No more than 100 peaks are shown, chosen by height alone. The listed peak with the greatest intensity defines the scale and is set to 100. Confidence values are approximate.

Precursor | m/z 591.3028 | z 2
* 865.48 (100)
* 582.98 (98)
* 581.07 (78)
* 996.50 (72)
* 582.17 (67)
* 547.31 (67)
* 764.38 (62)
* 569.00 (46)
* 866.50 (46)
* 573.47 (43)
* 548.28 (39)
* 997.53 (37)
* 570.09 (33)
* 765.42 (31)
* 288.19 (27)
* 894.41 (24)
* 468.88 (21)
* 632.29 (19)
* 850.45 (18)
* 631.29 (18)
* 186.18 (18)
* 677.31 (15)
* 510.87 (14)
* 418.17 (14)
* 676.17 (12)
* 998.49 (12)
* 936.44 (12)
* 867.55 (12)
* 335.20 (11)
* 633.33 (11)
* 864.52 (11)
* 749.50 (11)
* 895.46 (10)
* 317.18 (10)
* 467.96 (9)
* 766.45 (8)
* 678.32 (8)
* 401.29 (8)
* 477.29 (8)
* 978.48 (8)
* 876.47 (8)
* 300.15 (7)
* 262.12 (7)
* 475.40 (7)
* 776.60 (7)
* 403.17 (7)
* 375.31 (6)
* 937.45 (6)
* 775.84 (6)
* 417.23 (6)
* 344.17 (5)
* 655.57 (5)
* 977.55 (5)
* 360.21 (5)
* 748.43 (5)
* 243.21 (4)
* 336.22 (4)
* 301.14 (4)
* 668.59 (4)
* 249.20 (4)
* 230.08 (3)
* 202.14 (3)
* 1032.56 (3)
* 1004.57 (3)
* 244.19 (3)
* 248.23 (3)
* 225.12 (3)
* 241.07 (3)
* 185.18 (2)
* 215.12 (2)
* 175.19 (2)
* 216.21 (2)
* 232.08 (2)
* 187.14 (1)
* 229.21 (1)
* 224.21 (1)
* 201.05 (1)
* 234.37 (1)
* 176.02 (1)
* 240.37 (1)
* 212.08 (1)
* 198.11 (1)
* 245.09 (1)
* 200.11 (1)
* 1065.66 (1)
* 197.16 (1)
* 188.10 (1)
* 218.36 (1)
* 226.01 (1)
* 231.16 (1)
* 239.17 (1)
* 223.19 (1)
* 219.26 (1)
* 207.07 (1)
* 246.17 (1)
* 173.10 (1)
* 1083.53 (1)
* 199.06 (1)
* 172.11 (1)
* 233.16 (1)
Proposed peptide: K[Carbamidomethyl]MTPSYEIR
Chance of being right: 65%
Other candidates: [Carbamidomethyl]-KMTPSYEIR - 20%
The site of the modification is ambiguous.
Source protein: ATP-dependent RNA helicase A (DHX9, Q08211); Observed mass: 1180.591 Da
Peak labels (first sequence):
| m/z | ion |
|---|---|
| 175.19 | y1 |
| 288.19 | y2 |
| 300.15 | b2-17 |
| 317.18 | b2 |
| 401.29 | b3-17 |
| 417.23 | y3 |
| 418.17 | b3 |
| 748.43 | b6-17 |
| 764.38 | y6 |
| 865.48 | y7 |
| 866.50 | y7 13C |
| 876.47 | b7-18 |
| 894.41 | b7 |
| 895.46 | b7 13C |
| 978.48 | y8-18 |
| 996.50 | y8 |
| 997.53 | y8 13C |

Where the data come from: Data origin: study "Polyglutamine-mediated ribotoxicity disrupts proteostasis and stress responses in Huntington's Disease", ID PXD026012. The study's record names Homo sapiens and Mus musculus. The sample: method: CID, ion trap MS/MS peak list (MaxQuant). The peptides come from proteins digested with trypsin. Fragments were measured at unit resolution, so match them within 0.5 m/z.